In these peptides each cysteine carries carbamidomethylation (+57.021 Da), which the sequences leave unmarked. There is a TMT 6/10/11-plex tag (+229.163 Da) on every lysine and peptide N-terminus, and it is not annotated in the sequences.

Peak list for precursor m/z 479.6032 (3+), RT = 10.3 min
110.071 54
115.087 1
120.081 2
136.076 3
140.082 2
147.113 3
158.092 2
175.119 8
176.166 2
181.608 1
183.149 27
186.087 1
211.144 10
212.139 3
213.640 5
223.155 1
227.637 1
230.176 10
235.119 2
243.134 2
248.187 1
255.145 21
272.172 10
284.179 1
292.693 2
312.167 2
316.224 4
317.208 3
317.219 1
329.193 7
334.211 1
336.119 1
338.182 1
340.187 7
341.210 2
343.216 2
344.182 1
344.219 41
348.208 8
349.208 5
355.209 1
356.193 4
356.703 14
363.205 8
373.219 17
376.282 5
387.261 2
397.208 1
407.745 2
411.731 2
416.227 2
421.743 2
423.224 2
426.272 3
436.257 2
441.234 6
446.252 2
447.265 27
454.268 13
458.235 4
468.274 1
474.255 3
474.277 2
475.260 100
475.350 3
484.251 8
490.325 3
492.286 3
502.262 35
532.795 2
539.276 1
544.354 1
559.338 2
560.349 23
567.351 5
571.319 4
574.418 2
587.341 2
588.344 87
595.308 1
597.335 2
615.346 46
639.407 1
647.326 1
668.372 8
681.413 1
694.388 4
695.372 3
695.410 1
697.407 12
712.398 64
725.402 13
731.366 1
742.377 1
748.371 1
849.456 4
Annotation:
  110.071 imm. H
  158.092 y1-NH3
  175.119 y1
  183.149 internal PL-CO
  211.144 internal PL
  235.119 internal HP
  243.134 internal LE
  255.145 y2-NH3
  272.172 y2
  316.224 a1
  340.187 internal PLE
  344.182 internal LET
  344.219 b1
  355.209 y3-H2O
  356.193 y3-NH3
  356.703 y6^2+
  363.205 b4^2+
  373.219 y3
  411.731 b5^2+
  416.227 y7-H2O^2+
  441.234 internal PLET
  447.265 a2
  458.235 b2-NH3
  468.274 b6^2+
  475.260 b2
  484.251 y4-H2O
  502.262 y4
  532.795 b7^2+
  560.349 a3
  571.319 b3-NH3
  588.344 b3
  597.335 y5-H2O
  615.346 y5
  694.388 y6-H2O
  695.372 y6-NH3
  697.407 a4
  712.398 y6
  725.402 b4
  849.456 y7
Best candidate: NMLHPLETPR (secure)
Modifications: only the fixed ones | Formula: C60[13C]4H106N17[15N]O17S | Monoisotopic mass: 1435.7809 Da | From protein: Pyruvate dehydrogenase E1 component (aceE, P0AFG9) | Location: 776-785 | Neutral mass: 1435.788 Da | Order not fixed by the main ion series: none

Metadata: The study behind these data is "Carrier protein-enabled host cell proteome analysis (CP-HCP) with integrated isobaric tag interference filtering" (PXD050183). The sample was prepared from Escherichia coli. Sample details: strain: DH5-alpha; material: cell lysate digest; medium: LB broth. The digestion used trypsin. How were the spectra acquired? On Orbitrap Fusion, using HCD.